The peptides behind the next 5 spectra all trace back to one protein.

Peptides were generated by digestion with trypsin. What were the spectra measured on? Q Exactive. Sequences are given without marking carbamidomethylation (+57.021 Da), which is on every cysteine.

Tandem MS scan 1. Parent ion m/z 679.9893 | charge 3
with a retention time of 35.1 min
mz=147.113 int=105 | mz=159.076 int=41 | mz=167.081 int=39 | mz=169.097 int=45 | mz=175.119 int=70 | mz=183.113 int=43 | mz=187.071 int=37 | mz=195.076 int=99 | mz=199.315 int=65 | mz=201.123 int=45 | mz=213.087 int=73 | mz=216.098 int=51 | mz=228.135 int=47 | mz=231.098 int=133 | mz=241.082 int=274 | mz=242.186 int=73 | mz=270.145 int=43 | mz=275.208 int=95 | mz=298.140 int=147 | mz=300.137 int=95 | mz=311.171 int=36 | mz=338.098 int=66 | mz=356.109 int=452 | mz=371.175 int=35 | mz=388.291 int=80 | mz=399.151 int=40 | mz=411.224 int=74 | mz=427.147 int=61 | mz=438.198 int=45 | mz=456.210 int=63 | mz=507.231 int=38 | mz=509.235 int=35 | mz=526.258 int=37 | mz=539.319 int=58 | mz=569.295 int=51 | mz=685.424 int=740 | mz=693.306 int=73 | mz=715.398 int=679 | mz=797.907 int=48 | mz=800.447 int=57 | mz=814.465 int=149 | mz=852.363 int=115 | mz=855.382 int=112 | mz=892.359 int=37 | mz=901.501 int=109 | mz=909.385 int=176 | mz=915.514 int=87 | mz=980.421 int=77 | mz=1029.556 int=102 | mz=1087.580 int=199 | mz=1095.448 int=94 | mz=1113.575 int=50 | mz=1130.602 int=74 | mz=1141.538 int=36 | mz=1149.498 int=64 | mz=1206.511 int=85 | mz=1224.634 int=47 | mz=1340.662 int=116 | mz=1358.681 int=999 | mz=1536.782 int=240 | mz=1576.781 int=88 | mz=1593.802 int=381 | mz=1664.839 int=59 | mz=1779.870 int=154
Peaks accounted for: [(147.11, "y1+"), (275.21, "y2+"), (388.29, "y3+"), (685.42, "y6+"), (800.45, "y7+"), (901.50, "y8+"), (1087.58, "y9+"), (1224.63, "y10+"), (1536.78, "y13+"), (1593.80, "y14+"), (1664.84, "y15+"), (1779.87, "y16+"), (1576.78, "y14-NH3+"), (241.08, "b2-H2O+"), (356.11, "b3-H2O+"), (427.15, "b4-H2O+"), (231.10, "a2+"), (159.08, "int. DA-CO"), (169.10, "int. PA"), (187.07, "int. DA"), (213.09, "int. DP"), (216.10, "int. TN"), (242.19, "int. LK"), (298.14, "int. PAE"), (411.22, "int. PAEL"), (539.32, "int. PAELK")]
Peptide matches:
1. EEDAGPTNHWTDPAELKK (confident, 99%)
Looks chimeric with: AGVTNTVPAESAIK [z=2] - b3+ 228.14, y7+ 715.40, y8+ 814.47, y9+ 915.51, y10+ 1029.56, y11+ 1130.60

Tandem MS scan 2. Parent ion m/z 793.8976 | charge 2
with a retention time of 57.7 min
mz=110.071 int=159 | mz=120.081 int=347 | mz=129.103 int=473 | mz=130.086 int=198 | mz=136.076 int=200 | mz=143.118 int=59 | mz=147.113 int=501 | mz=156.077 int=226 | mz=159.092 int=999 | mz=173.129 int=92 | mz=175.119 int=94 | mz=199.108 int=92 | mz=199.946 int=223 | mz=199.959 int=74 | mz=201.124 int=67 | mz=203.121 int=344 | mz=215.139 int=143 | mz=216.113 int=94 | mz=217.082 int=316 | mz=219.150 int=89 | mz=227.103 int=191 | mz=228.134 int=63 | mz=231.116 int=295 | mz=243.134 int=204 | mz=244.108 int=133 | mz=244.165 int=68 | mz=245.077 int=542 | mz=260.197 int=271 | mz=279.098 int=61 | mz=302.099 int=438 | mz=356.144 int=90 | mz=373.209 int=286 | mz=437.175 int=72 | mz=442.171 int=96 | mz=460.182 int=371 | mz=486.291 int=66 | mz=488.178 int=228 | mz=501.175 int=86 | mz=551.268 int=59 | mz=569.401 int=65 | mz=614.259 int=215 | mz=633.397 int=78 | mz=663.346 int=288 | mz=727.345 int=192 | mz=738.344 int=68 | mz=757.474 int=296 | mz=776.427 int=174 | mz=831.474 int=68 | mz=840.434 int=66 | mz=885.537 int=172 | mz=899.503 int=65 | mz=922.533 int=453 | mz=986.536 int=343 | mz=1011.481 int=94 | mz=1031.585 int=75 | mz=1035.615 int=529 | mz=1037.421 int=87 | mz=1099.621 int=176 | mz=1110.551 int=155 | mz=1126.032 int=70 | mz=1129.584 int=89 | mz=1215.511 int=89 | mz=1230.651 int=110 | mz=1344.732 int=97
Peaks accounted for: [(147.11, "y1+"), (260.20, "y2+"), (633.40, "y5+"), (899.50, "y7+"), (986.54, "y8+"), (1099.62, "y9+"), (245.08, "b2+"), (302.10, "b3+"), (488.18, "b4+"), (129.10, "y1-H2O+"), (130.09, "y1-NH3+"), (569.40, "y5-CH4SO+"), (922.53, "y8-CH4SO+"), (1035.62, "y9-CH4SO+"), (663.35, "y11-NH3++"), (217.08, "a2+"), (460.18, "a4+"), (501.18, "int. SEHM[Oxidation]"), (110.07, "imm(H)"), (159.09, "imm(W)")]
Peptide matches:
1. DEGWLSEHM[Oxidation]LILK (confident, 99%)

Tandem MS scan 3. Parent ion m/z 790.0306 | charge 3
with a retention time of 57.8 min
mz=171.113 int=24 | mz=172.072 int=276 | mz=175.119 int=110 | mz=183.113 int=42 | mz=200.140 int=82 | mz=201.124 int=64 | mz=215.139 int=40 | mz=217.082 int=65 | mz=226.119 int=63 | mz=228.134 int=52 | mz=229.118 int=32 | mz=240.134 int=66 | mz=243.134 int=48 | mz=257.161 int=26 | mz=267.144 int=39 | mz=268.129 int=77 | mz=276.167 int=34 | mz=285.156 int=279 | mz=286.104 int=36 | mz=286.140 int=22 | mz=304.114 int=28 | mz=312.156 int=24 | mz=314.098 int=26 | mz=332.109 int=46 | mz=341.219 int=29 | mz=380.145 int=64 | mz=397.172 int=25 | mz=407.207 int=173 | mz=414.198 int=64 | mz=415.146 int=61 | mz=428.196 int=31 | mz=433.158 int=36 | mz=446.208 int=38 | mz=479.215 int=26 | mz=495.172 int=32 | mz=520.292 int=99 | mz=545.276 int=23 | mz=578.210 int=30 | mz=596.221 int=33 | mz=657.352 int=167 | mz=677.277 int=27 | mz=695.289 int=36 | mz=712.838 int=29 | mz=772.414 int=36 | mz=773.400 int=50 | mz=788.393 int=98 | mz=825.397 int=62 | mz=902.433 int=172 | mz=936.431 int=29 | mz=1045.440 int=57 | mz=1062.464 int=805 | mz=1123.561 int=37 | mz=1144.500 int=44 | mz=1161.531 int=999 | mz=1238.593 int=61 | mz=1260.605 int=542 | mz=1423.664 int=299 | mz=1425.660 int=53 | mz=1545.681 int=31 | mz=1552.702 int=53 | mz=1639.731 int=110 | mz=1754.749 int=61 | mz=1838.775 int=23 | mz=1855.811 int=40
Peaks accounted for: [(175.12, "y1+"), (276.17, "y2+"), (407.21, "y3+"), (520.29, "y4+"), (657.35, "y5+"), (788.39, "y6+"), (902.43, "y7+"), (1062.46, "y8+"), (1161.53, "y9+"), (1260.61, "y10+"), (1423.66, "y11+"), (1552.70, "y12+"), (1639.73, "y13+"), (1754.75, "y14+"), (1855.81, "y15+"), (172.07, "b2+"), (285.16, "b3+"), (414.20, "b4+"), (1045.44, "y8-NH3+"), (1144.50, "y9-NH3+"), (1838.78, "y15-NH3+"), (267.14, "b3-H2O+"), (268.13, "b3-NH3+"), (397.17, "b4-NH3+"), (257.16, "a3+"), (171.11, "int. GI"), (183.11, "int. VT-H2O"), (201.12, "int. VT"), (215.14, "int. IE-CO"), (217.08, "int. TD"), (229.12, "int. EV"), (243.13, "int. IE"), (286.10, "int. TDS-H2O"), (304.11, "int. TDS"), (314.10, "int. DSE-H2O"), (332.11, "int. DSE"), (380.15, "int. SEY"), (433.16, "int. TDSE"), (479.22, "int. SEYV"), (495.17, "int. DSEY")]
Peptide matches:
1. NGIEVTDSEYVVCNMHIMTR (confident, 99%)

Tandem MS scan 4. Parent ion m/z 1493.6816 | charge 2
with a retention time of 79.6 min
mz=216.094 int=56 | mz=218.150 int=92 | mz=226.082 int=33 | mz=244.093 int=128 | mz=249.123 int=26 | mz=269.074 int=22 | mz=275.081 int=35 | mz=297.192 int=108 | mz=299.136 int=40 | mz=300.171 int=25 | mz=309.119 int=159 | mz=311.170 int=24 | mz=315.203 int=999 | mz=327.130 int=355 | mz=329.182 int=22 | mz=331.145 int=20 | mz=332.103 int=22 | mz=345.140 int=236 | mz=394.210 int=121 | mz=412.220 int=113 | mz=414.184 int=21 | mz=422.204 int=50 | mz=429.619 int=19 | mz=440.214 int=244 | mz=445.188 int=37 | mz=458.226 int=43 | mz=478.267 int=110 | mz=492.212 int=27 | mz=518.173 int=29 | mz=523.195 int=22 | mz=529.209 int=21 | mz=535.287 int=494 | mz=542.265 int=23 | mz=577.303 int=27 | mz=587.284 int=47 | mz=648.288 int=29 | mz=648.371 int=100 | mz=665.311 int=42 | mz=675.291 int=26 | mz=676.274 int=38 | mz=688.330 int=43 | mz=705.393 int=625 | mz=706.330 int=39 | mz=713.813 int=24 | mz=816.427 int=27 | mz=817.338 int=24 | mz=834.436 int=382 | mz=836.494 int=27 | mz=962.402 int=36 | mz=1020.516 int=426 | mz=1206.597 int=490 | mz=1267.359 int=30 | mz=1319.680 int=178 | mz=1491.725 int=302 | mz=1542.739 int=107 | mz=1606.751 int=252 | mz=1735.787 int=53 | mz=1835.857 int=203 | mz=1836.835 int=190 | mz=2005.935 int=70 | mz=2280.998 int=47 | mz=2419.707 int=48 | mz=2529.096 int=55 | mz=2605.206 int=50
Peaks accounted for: [(218.15, "y2+"), (315.20, "y3+"), (478.27, "y4+"), (535.29, "y5+"), (648.37, "y6+"), (705.39, "y7+"), (834.44, "y8+"), (1020.52, "y9+"), (1206.60, "y10+"), (1319.68, "y11+"), (1491.73, "y13+"), (1606.75, "y14+"), (1735.79, "y15+"), (1836.84, "y16+"), (2281.00, "y20+"), (244.09, "b2+"), (345.14, "b3+"), (458.23, "b4+"), (297.19, "y3-H2O+"), (816.43, "y8-H2O+"), (226.08, "b2-H2O+"), (327.13, "b3-H2O+"), (440.21, "b4-H2O+"), (587.28, "b5-H2O+"), (688.33, "b6-H2O+"), (962.40, "b8-H2O+"), (249.12, "int. FT"), (275.08, "int. NC"), (300.17, "int. IW"), (311.17, "int. NTI-H2O"), (329.18, "int. NTI"), (331.15, "int. CGL"), (332.10, "int. NCG"), (445.19, "int. NCGL"), (523.20, "int. FTNC")]
Peptide matches:
1. ENTIFTNCGLTEDGDIWWEGIGYPAK (confident, 99%)

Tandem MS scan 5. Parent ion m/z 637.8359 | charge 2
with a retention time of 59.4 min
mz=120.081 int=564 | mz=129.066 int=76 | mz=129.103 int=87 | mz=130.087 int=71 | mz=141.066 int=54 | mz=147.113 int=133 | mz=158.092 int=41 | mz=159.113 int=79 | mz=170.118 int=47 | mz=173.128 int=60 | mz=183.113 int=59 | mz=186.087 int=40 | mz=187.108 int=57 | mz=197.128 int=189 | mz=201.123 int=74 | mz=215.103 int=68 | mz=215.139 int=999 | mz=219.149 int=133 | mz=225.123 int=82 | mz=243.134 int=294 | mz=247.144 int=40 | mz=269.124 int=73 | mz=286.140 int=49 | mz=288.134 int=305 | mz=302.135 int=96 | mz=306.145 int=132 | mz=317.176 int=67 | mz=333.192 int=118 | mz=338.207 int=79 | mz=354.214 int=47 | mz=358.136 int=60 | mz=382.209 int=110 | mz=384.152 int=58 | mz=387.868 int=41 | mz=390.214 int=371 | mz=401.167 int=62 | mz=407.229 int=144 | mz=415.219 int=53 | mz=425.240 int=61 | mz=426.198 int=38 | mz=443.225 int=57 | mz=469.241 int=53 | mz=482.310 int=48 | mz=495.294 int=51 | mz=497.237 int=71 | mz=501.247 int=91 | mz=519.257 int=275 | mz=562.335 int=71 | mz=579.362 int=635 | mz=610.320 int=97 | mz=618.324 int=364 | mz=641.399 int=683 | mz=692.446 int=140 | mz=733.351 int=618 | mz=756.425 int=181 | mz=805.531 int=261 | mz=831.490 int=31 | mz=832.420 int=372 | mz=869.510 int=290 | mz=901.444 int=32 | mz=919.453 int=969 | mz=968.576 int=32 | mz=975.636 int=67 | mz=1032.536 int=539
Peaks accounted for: [(147.11, "y1+"), (333.19, "y2+"), (390.21, "y3+"), (519.26, "y4+"), (618.32, "y5+"), (733.35, "y6+"), (832.42, "y7+"), (919.45, "y8+"), (1032.54, "y9+"), (243.13, "b2+"), (129.10, "y1-H2O+"), (130.09, "y1-NH3+"), (501.25, "y4-H2O+"), (901.44, "y8-H2O+"), (225.12, "b2-H2O+"), (338.21, "b3-H2O+"), (425.24, "b4-H2O+"), (215.14, "a2+"), (159.11, "int. SV-CO"), (173.13, "int. LS-CO"), (183.11, "int. LS-H2O"), (187.11, "int. SV"), (201.12, "int. LS"), (215.10, "int. VD"), (286.14, "int. VEG"), (302.14, "int. SVD"), (401.17, "int. DVEG"), (415.22, "int. LSVD")]
Peptide matches:
1. EILSVDVEGWK (confident, 99%)
Looks chimeric with: NADGILIPPPLR [z=2] - b2+ 186.09, b4+ 358.14, y4+ 482.31, y5+ 579.36, y6+ 692.45, y7+ 805.53, y9+ 975.64

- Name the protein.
  Phosphoenolpyruvate carboxykinase [GTP] (pckG, A0A0B7H049, Treponema phagedenis).

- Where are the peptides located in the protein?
  EEDAGPTNHWTDPAELKK (83-100), NGIEVTDSEYVVCNMHIMTR (132-151), DEGWLSEHMLILK (235-247), ENTIFTNCGLTEDGDIWWEGIGYPAK (331-356), EILSVDVEGWK (562-572).

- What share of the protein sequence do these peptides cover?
  The peptides cover 88 of the 615 residues, i.e. 14%.